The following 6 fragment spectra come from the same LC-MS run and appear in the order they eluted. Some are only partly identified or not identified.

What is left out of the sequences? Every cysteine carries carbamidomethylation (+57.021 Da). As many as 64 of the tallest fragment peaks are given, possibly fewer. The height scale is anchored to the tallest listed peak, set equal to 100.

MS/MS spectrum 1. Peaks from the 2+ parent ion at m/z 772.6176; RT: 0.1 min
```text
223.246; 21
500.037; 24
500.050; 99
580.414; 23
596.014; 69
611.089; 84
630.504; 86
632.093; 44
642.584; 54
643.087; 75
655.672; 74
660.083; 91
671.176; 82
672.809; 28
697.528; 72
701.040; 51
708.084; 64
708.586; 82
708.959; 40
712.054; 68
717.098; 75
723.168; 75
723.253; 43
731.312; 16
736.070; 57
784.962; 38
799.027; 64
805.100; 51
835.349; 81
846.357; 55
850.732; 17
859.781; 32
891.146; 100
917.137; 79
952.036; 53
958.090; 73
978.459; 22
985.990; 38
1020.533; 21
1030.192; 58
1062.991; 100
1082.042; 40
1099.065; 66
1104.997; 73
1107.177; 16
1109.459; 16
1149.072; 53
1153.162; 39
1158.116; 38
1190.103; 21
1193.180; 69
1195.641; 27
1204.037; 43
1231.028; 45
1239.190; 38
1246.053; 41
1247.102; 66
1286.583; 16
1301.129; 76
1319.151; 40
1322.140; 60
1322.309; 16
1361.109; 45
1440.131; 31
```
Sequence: none found

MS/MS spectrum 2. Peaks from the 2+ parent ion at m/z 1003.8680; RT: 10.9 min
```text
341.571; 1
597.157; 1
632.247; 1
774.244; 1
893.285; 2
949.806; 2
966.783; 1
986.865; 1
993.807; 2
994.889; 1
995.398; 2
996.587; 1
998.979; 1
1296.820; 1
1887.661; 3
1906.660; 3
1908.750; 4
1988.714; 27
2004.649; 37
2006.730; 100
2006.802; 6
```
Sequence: unassigned

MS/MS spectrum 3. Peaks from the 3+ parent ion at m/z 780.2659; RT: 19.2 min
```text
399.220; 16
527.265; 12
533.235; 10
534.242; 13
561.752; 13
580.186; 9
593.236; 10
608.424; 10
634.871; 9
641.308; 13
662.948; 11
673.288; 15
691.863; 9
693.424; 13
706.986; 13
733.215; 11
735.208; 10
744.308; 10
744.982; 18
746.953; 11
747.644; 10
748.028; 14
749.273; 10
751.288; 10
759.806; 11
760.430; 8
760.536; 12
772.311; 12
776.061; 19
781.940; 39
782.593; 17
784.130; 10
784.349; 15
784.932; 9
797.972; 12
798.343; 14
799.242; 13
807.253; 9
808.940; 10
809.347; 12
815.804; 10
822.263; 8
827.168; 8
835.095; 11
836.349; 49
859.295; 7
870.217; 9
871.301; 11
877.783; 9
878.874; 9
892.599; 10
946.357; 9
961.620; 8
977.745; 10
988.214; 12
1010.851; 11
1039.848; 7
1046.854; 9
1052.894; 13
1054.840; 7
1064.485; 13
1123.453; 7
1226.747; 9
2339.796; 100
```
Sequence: not identified

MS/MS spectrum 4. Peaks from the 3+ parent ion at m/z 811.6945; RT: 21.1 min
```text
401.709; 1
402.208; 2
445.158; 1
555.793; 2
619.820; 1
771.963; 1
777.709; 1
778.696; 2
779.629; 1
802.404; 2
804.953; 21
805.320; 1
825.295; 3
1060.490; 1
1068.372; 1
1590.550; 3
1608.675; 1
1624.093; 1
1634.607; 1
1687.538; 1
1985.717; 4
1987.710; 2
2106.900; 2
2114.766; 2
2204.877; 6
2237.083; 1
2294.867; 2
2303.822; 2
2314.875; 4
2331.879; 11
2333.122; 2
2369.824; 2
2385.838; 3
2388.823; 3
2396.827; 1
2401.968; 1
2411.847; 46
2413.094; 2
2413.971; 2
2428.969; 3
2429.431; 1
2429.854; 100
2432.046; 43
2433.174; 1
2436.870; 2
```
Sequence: SQQMERYLSTT(ph)PETTHCRK, probability 20% / SQQMERYLS(ph)TTPETTHCRK, probability 10% / S(ph)QQMERYLSTTPETTHCRK, probability 10% / SQQMERY(ph)LSTTPETTHCRK, probability 10%
The doubt is over which residue is modified.
Ion assignments for the first candidate:
```text
401.709; 1 "y6^2"
402.208; 2 "?"
445.158; 1 "?"
555.793; 2 "?"
619.820; 1 "?"
771.963; 1 "?"
777.709; 1 "?"
778.696; 2 "?"
779.629; 1 "?"
802.404; 2 "y6"
804.953; 21 "?"
805.320; 1 "?"
825.295; 3 "?"
1060.490; 1 "y17-98^2"
1068.372; 1 "?"
1590.550; 3 "?"
1608.675; 1 "?"
1624.093; 1 "?"
1634.607; 1 "?"
1687.538; 1 "?"
1985.717; 4 "?"
1987.710; 2 "?"
2106.900; 2 "?"
2114.766; 2 "?"
2204.877; 6 "?"
2237.083; 1 "?"
2294.867; 2 "?"
2303.822; 2 "?"
2314.875; 4 "?"
2331.879; 11 "?"
2333.122; 2 "?"
2369.824; 2 "?"
2385.838; 3 "?"
2388.823; 3 "?"
2396.827; 1 "?"
2401.968; 1 "?"
2411.847; 46 "?"
2413.094; 2 "?"
2413.971; 2 "?"
2428.969; 3 "?"
2429.431; 1 "?"
2429.854; 100 "?"
2432.046; 43 "?"
2433.174; 1 "?"
2436.870; 2 "?"
```

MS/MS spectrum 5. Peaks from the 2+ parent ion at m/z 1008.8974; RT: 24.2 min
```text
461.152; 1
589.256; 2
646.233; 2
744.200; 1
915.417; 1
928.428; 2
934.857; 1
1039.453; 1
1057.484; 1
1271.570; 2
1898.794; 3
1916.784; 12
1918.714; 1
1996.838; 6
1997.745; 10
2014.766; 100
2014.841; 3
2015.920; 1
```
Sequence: unidentified

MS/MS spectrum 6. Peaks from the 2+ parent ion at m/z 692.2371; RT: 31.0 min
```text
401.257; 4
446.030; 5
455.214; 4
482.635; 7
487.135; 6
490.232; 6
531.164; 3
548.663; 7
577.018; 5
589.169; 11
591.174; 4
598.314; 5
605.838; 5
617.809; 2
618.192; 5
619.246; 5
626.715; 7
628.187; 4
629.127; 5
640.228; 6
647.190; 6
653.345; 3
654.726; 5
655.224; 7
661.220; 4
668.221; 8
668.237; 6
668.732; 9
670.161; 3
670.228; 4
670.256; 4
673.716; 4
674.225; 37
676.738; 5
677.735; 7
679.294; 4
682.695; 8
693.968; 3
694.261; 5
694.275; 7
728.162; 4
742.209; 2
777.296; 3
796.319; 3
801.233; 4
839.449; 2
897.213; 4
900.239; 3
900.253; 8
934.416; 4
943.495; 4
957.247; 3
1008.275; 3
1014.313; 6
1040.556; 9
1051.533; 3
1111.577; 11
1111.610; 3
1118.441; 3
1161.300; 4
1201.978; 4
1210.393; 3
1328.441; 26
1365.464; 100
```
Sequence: no confident match

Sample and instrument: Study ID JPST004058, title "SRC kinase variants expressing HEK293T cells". The sample is from Homo sapiens. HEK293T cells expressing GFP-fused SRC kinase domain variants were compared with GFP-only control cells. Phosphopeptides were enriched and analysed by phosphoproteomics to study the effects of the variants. Peptides were produced with trypsin as the protease.